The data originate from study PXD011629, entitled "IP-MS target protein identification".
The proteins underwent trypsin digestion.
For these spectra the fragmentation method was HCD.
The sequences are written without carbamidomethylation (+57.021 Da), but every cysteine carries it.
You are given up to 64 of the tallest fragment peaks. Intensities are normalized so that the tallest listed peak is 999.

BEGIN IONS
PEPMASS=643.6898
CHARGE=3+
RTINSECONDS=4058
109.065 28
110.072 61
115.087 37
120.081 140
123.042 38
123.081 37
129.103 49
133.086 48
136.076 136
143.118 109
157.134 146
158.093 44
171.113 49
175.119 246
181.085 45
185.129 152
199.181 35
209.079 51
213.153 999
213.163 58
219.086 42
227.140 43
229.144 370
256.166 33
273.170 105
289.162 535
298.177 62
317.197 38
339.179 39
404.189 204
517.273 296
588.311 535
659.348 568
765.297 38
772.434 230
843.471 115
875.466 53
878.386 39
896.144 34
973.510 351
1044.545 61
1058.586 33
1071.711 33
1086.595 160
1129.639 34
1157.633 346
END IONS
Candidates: {"GLVDFRDVALALAALDGGR": "confident"}
Modifications: none
Calculated monoisotopic mass: 1928.0480 Da
Precursor error: -0.2 ppm
Cleavages seen: 10 of 18
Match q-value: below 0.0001
Order not shown by the fragments: G1-L2, V3-A9
Peak labels: 120.081 [Imm-F], 143.118 [a2], 157.134 [internal AL-CO], 158.093 [y1-NH3], 171.113 [b2], 175.119 [y1], 185.129 [internal AL], 256.166 [internal ALA], 289.162 [y3], 404.189 [y4], 517.273 [y5], 588.311 [y6], 659.348 [y7], 772.434 [y8], 843.471 [y9], 973.510 [b9], 1086.595 [b10], 1129.639 [a11], 1157.633 [b11]